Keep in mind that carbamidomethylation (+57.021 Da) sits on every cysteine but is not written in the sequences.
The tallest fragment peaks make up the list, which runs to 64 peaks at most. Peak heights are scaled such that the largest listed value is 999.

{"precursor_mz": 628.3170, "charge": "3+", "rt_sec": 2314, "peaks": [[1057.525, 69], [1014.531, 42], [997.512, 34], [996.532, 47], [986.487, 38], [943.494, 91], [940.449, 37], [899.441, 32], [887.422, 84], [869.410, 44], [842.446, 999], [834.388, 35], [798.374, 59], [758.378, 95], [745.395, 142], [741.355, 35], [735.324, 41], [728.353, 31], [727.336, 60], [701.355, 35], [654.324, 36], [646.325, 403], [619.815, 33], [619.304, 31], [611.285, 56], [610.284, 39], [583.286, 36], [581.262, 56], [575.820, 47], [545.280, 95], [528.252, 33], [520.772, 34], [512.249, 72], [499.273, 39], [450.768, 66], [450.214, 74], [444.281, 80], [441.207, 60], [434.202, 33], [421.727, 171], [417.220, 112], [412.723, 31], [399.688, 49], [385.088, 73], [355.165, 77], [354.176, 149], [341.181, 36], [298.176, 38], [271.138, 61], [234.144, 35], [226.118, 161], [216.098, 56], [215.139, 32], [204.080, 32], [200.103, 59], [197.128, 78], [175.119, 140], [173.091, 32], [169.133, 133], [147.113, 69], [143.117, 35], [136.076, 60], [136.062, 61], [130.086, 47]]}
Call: AAPQQSASQATPVTQGQGR (prob. 99%)
Modifications: none
Theoretical neutral mass: 1881.9293 Da
Mass error: -0.1 ppm
Matched intensity: 66%
Cleavages seen: 12 of 18
Protein match: Synapsin-1 (Syn1, O88935)
Protein's organism: Mus musculus
Precursor neutral mass: 1881.929 Da
Stretches of unproven order: A1-Q4, Q5-S6, G16-G18
What each peak is:
mz,ion
842.446,y8
646.325,y6
421.727,y8^2+
226.118,internal PQ
354.176,internal PQQ
745.395,y7
175.119,y1
169.133,internal PV-28
417.220,y4
758.378,y15^2+
545.280,y5
943.494,y9
197.128,internal PV
512.249,internal PQQSA
441.207,internal PQQS
200.103,internal QA
216.098,internal QS
869.410,b9
1014.531,y10
298.176,internal TPV
940.449,b10
654.324,b7
583.286,b6
741.355,b8
997.512,y10-17
528.252,y5-17
173.091,internal AT
412.723,y8-18^2+

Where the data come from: Sample species: Mus musculus. The sample: genotype: wild type. Protein cleavage by trypsin. The fragmentation method was HCD, and the measurements were made on Q Exactive Plus.